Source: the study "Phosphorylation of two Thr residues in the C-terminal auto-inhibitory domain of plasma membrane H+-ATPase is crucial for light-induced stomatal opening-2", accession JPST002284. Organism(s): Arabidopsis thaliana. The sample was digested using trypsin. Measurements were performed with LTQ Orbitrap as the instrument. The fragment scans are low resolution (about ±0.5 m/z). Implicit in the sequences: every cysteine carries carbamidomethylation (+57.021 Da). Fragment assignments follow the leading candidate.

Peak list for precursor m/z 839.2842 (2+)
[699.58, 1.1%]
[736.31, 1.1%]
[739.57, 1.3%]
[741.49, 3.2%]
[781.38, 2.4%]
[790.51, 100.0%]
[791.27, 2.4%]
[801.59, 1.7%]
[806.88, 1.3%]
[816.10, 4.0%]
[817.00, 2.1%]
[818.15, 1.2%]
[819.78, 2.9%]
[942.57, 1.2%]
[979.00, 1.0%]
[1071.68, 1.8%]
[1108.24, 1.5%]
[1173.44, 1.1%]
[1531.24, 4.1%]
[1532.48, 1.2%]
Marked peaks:
* 1173.44 = b(10)-H3PO4
* 790.51 = precursor-H3PO4^2
Likeliest peptide: (ac)-S(ph)S(ph)DDEGGEEYLFK - 99%
Modifications: acetylation on the N-terminus, phosphorylation on S1 and phosphorylation on S2 | Intensity explained: 74% | Backbone bonds with an ion: 0 of 12 | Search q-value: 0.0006 | Protein: Ras-related protein RABA5d (RABA5D, Q9SIP0) | Organism: Arabidopsis thaliana | Residues the ladder does not order: S1-K13